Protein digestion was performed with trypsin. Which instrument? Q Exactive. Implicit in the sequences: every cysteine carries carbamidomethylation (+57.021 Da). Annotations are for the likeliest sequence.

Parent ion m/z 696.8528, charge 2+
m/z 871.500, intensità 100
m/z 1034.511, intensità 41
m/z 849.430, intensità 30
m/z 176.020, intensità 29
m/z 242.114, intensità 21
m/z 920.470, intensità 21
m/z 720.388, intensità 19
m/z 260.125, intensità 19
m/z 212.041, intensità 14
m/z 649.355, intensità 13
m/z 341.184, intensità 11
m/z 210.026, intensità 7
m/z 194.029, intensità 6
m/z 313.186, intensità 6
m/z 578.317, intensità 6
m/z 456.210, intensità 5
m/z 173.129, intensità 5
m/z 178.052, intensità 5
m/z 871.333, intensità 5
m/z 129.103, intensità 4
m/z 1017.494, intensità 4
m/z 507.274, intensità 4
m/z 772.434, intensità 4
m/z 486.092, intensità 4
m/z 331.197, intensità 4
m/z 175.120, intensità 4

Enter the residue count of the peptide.
It has 15 residues.

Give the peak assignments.
507.274 -> y5, 578.317 -> y6 +A, 649.355 -> y7 +A, 720.388 -> y8 +A, 849.430 -> y9 +E, 920.470 -> y10 +A, 1034.511 -> y11 +N, 260.125 -> b3 +TGT, 129.103 -> y1-H2O, 1017.494 -> y11-NH3, 242.114 -> b3-H2O, 341.184 -> b4-H2O, 456.210 -> b5-NH3

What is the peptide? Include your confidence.
TGTVNAEAAATTGTK
Estimated probability: 99%

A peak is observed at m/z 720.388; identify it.
The ion y8 gives the peak at m/z 720.388; it corresponds to the last 8 residues (AAATTGTK), charge 1+.

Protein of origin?
Tape measure domain-containing protein (CAZ10_14715, A0A241XRR6), residues 432 to 446 (not unique: other genes encoding it, 1).

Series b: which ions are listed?
b3.

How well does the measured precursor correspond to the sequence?
The calculated m/z is 696.8519, so the error is +1.3 ppm.